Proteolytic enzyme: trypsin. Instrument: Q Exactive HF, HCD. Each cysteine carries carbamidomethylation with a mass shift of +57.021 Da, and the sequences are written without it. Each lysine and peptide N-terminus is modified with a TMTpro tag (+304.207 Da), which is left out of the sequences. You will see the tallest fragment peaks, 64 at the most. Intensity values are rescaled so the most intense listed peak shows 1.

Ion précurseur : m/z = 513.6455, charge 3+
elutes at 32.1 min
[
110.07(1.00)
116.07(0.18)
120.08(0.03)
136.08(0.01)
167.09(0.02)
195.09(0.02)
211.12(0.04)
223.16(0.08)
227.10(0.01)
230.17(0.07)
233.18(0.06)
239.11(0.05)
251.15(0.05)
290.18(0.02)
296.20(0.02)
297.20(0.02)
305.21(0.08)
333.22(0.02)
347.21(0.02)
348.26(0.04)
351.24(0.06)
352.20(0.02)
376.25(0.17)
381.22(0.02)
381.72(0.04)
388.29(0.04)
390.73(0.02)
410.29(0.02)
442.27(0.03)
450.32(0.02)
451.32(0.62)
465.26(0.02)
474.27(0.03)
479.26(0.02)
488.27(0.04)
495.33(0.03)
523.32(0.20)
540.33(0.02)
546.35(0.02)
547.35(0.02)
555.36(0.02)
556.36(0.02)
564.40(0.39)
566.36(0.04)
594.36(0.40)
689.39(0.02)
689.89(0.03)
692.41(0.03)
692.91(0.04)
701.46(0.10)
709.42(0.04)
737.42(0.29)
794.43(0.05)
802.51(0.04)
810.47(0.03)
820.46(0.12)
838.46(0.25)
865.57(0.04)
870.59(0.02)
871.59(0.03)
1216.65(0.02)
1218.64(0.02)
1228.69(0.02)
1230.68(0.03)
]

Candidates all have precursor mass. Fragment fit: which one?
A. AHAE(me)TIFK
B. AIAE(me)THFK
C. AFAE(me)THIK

The peptide is AFAE(me)THIK (C).

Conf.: 0.90
Annotated peaks: 451.32 -> y1 | 564.40 -> y2 | 701.46 -> y3 | 351.24 -> y3(2+) | 802.51 -> y4 | 376.25 -> b1 | 523.32 -> b2 | 594.36 -> b3 | 737.42 -> b4 | 838.46 -> b5 | 488.27 -> b6(2+) | 820.46 -> b5-H2O | 479.26 -> b6-H2O(2+) | 348.26 -> a1 | 495.33 -> a2 | 566.36 -> a3 | 709.42 -> a4 | 810.47 -> a5 | 211.12 -> int. TH-CO | 223.16 -> int. HI-CO | 239.11 -> int. TH | 251.15 -> int. HI | 352.20 -> int. THI | 110.07 -> immonium H | 120.08 -> immonium F | 305.21 -> tag ion